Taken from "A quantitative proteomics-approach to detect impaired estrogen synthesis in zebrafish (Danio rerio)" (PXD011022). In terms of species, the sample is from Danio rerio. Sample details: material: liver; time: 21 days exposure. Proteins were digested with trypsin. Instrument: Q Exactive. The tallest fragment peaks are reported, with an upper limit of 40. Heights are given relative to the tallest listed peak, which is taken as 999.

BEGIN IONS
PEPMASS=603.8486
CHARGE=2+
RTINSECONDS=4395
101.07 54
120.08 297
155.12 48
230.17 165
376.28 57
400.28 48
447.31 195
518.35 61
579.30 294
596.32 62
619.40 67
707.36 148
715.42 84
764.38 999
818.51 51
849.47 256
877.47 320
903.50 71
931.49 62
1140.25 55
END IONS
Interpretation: [+229.1629]-YADQGLVVL (prob. 95%)
Mods: a TMT 6/10/11-plex tag on the N-terminus
Explained intensity: 66%
Bonds covered: 4 of 8
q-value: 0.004
Protein's organism: Danio rerio
Neutral mass: 1205.683 Da
Specificity: one end was not made by the enzyme
Residues whose order the peaks leave open: Y1-D3, V7-L9
Assigned peaks:
mz,ion
764.38,b5
877.47,b6
579.30,b3
849.47,a6
230.17,cleaved tag
707.36,b4
101.07,imm. Q